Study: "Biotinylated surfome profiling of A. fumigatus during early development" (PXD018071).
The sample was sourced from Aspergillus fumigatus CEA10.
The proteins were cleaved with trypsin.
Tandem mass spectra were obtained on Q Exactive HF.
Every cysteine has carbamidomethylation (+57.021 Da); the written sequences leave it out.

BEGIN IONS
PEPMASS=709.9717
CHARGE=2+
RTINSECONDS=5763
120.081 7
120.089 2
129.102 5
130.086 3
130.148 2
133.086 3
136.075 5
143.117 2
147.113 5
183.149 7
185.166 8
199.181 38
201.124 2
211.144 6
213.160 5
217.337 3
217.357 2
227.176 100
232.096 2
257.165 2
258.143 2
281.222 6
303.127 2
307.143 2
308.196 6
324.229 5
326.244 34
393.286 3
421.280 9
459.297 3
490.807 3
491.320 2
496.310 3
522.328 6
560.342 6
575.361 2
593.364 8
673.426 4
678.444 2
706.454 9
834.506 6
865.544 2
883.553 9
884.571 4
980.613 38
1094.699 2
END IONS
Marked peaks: y1 +K = 147.113, y4 +ALQ = 459.297, y5 +T = 560.342, y6 +L = 673.426, y8 +PL = 883.553, y9 +P = 980.613, y9 2+ = 490.807, b2 +LL = 227.176, b3 +V = 326.244, y1-H2O = 129.102, y1-NH3 = 130.086, y2-NH3 = 258.143, y8-H2O = 865.544, a2 = 199.181, int IP-CO = 183.149, int LV-CO = 185.166, int IP = 211.144, int LV = 213.160, int IPP = 308.196, int PLL = 324.229, int IPPL = 421.280, int PLLTA = 496.310, int PPLLT = 522.328, int PPLLTA = 593.364
ID: LLVIPPLLTALQK (confidence 0.99)
Monoisotopic mass: 1417.9272 Da
Precursor mass error: +1.1 ppm
Cleavages seen: 8 of 12
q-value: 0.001
From protein: Proteasome activator subunit 4 (KXV57_006694, A0A8H4MPB6)
Residues: 1118-1130
Protein's organism: Aspergillus fumigatus